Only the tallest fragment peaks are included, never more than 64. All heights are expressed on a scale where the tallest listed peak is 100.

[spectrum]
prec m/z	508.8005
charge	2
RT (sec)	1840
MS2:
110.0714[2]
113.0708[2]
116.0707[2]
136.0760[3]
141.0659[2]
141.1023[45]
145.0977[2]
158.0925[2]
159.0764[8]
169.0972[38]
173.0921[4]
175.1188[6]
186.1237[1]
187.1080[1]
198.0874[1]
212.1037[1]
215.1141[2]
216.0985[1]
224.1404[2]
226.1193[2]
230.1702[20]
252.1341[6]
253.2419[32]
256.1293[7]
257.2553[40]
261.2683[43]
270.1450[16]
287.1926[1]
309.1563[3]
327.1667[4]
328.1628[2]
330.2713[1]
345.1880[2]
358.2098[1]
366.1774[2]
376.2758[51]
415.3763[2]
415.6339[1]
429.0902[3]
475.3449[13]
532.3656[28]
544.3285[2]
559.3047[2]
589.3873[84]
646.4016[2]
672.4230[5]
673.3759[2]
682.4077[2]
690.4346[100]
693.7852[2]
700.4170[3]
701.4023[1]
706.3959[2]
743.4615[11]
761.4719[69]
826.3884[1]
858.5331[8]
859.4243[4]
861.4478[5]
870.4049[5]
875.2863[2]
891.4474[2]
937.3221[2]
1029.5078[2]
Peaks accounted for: b2-H2O (141.0659), int AP-CO (141.1023), int AT-CO (145.0977), b2 (159.0764), int AP (169.0972), int AT (173.0921), int TGG-H2O (198.0874), int TGG (216.0985), cleaved tag (230.1702), int PAT-H2O (252.1341), b3 (256.1293), int PAT (270.1450), b4-H2O (309.1563), b4 (327.1667), y1 (376.2758), y2 (475.3449), y3 (532.3656), y4 (589.3873), y5-H2O (672.4230), y5 (690.4346), y6-H2O (743.4615), y6 (761.4719), y7 (858.5331)
Possible identities:
1) SAPATGGVK[TMT6plex] (confidence 99%)
Formula: C41[13C]4H78N11[15N]O14 | Calculated mass: 1015.5865 Da | Mass error: -0.1 ppm | Bond coverage: 7 of 8 | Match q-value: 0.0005 | Residues the ladder does not order: S1-A2

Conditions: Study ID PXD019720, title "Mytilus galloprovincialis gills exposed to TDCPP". Sample organism: Mytilus galloprovincialis. The sample: run type: fraction series; material: gills; mixed conditions: control, solvent control (acetone) and TDCPP 10 µg/L at 7 and 28 days; extract: high pH reversed-phase peptide fraction; fraction: fraction 2. Protein cleavage by trypsin. The data come from LTQ Orbitrap Elite.